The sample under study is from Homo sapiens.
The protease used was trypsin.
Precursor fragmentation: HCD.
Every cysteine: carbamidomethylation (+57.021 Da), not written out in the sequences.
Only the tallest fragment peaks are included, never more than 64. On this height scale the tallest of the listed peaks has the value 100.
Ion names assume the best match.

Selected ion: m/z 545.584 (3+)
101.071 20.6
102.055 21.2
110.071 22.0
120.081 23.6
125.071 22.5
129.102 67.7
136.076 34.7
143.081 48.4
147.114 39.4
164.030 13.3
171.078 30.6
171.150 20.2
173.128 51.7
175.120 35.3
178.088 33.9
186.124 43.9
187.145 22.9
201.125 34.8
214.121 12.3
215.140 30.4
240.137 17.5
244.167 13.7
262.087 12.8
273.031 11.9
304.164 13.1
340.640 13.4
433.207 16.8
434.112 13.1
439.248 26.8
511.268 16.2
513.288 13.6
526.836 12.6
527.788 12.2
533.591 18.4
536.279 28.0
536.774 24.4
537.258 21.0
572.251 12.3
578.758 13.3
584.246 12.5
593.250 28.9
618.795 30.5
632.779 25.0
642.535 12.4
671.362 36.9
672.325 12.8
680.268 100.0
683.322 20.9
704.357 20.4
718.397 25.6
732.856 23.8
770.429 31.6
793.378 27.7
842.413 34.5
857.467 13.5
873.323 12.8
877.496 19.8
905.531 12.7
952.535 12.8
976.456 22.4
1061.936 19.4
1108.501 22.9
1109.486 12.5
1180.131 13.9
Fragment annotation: 102.06 immonium E; 143.08 a2; 171.08 b2; 175.12 y1; 304.16 y2; 340.64 y5++; 433.21 y3; 680.27 y5
Possible sequences:
#1 (+42.01)-GAVEKGEELSCEER, 0.90
PTMs: acetylation on the N-terminus
Share of listed intensity explained: 18%
Bonds covered: 5 of 13
Source protein: 14-3-3 protein sigma (SFN, P31947)
Species: Homo sapiens
Residues the ladder does not order: G1-A2, V3-L9, S10-C11